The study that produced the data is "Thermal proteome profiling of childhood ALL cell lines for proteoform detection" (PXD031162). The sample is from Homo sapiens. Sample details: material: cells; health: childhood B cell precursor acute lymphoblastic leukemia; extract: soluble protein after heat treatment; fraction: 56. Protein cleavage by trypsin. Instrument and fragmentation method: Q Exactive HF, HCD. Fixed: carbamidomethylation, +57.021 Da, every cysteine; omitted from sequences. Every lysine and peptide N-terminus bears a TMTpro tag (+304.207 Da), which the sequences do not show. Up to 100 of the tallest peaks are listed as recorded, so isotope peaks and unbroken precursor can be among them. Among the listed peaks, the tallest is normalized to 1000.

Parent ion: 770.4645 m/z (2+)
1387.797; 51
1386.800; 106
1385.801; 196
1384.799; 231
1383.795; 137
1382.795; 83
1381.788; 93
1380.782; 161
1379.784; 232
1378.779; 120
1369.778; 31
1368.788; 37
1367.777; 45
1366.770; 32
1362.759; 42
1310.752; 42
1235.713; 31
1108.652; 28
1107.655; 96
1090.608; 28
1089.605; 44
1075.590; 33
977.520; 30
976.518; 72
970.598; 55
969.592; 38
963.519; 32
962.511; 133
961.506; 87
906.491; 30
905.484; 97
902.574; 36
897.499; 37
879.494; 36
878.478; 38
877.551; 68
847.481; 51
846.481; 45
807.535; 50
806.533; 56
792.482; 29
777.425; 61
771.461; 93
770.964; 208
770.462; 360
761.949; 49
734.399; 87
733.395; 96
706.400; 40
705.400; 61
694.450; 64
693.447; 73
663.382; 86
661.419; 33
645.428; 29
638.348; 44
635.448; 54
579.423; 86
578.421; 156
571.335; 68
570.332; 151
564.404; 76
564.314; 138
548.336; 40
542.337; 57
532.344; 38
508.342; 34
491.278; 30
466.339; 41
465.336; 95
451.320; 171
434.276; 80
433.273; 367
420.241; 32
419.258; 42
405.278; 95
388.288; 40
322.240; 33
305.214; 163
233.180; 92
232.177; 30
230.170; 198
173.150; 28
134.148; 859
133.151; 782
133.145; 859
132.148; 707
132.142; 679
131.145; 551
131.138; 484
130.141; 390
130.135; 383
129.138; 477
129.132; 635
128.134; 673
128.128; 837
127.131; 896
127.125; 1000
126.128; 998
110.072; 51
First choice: QMVNQALK
Confidence: very strong, 99%
Lower-ranked matches: n/a
Modifications: only the fixed ones
Formula: C55[13C]14H120N14[15N]4O18S
Calculated mass: 1538.9100 Da
Precursor error: +2.9 ppm
Matched intensity: 76%
Backbone bonds with an ion: 7 of 7
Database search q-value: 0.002
Organism: Homo sapiens
Observed mass: 1538.914 Da
Specificity: one end was not made by the enzyme
Order not fixed by the main ion series: none
Fragment annotation: [(451.320, "y1"), (564.404, "y2"), (877.551, "y5"), (1107.655, "y7"), (433.273, "b1"), (564.314, "b2"), (663.382, "b3"), (777.425, "b4"), (905.484, "b5"), (976.518, "b6"), (1089.605, "b7"), (405.278, "a1"), (761.949, "parent-17^2+"), (770.462, "parent^2+"), (305.214, "tag ion"), (126.128, "reporter"), (127.125, "reporter"), (127.131, "reporter"), (128.128, "reporter"), (128.134, "reporter"), (129.132, "reporter"), (129.138, "reporter"), (130.135, "reporter"), (130.141, "reporter"), (131.138, "reporter"), (131.145, "reporter"), (132.142, "reporter"), (132.148, "reporter"), (133.145, "reporter"), (133.151, "reporter"), (134.148, "reporter"), (434.276, "b1 isotope"), (770.964, "parent^2+ isotope"), (771.461, "parent^2+ 2nd isotope"), (906.491, "b5 isotope"), (977.520, "b6 isotope"), (1090.608, "b7 isotope"), (1108.652, "y7 isotope")]